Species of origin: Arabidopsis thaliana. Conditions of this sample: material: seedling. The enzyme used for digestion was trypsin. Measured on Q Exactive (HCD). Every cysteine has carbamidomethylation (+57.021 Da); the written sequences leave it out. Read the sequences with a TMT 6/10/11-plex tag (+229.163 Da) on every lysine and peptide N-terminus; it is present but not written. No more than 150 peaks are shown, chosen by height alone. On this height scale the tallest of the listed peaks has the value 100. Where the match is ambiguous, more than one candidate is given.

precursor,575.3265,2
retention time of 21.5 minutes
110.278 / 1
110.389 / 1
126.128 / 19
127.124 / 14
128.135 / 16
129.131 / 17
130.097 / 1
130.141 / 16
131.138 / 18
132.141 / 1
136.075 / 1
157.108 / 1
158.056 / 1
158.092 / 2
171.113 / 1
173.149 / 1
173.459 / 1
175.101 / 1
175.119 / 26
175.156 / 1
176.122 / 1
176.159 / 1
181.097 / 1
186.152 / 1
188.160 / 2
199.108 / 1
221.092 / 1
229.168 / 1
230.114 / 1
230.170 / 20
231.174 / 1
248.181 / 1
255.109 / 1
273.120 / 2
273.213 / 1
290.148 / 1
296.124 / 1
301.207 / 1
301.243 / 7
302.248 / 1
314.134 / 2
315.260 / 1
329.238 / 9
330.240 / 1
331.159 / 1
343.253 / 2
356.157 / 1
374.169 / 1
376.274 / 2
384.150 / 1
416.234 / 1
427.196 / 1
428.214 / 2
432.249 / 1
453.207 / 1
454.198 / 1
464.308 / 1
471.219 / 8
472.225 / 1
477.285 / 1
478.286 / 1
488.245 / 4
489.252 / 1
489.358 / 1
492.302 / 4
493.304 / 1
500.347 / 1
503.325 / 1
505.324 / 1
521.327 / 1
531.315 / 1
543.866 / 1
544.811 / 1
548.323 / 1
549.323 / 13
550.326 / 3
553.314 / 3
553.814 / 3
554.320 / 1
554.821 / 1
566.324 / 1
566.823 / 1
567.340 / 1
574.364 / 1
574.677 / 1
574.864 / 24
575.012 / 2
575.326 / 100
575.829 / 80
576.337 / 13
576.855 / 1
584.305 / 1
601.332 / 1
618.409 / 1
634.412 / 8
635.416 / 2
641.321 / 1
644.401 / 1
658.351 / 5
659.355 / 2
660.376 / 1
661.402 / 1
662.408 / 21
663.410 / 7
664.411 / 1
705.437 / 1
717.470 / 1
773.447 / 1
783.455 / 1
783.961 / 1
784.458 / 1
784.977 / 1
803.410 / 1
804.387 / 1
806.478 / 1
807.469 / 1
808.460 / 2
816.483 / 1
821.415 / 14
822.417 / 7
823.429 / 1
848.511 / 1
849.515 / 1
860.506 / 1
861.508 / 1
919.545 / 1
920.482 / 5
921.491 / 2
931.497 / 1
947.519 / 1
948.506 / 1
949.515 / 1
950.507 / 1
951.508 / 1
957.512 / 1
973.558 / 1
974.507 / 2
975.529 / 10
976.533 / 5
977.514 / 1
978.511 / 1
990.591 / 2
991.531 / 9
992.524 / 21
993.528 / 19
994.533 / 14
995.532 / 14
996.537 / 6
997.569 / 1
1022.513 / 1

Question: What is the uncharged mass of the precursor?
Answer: 1148.638 Da, calculated as (m/z − 1.00728) × 2.

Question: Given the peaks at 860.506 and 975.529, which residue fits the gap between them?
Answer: The residue mass of aspartate (D) is 115.027, which matches the gap of 115.023.

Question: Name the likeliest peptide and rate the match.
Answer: VYGLPTDR
Confidence: near certain, 99%

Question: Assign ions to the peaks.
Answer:
m/z 175.12: y1
m/z 290.15: y2
m/z 488.25: y4
m/z 601.33: y5
m/z 658.35: y6
m/z 821.42: y7
m/z 329.24: b1
m/z 492.30: b2
m/z 549.32: b3
m/z 662.41: b4
m/z 860.51: b6
m/z 975.53: b7
m/z 157.11: y1-H2O
m/z 158.09: y1-NH3
m/z 273.12: y2-NH3
m/z 374.17: y3-NH3
m/z 471.22: y4-NH3
m/z 584.31: y5-NH3
m/z 641.32: y6-NH3
m/z 803.41: y7-H2O
m/z 804.39: y7-NH3
m/z 531.32: b3-H2O
m/z 644.40: b4-H2O
m/z 301.24: a1
m/z 464.31: a2
m/z 521.33: a3
m/z 634.41: a4
m/z 566.32: p-H2O++
m/z 575.33: p++
m/z 171.11: int(GL)
m/z 181.10: int(PT-H2O)
m/z 199.11: int(PT)
m/z 221.09: int(YG)
m/z 296.12: int(PTD-H2O)
m/z 314.13: int(PTD)
m/z 136.08: imm Y
m/z 230.17: intact tag
m/z 126.13: tag reporter
m/z 127.12: tag reporter
m/z 128.14: tag reporter
m/z 129.13: tag reporter
m/z 130.14: tag reporter
m/z 131.14: tag reporter
m/z 132.14: tag reporter M+1
m/z 176.12: y1 M+1
m/z 231.17: intact tag M+1
m/z 302.25: a1 M+1
m/z 330.24: b1 M+1
m/z 472.23: y4-NH3 M+1
m/z 489.25: y4 M+1
m/z 493.30: b2 M+1
m/z 550.33: b3 M+1
m/z 566.82: p-H2O++ M+1
m/z 575.83: p++ M+1
m/z 635.42: a4 M+1
m/z 659.36: y6 M+1
m/z 663.41: b4 M+1
m/z 664.41: b4 M+2
m/z 822.42: y7 M+1
m/z 861.51: b6 M+1
m/z 976.53: b7 M+1

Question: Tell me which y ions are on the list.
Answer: y1, y2, y4, y5, y6 and y7.

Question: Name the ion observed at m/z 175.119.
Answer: You are looking at y1 at m/z 175.119, which corresponds to the last residue (R), charge 1+.

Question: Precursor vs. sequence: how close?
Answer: theoretical_mz=575.3269; error=-0.7 ppm.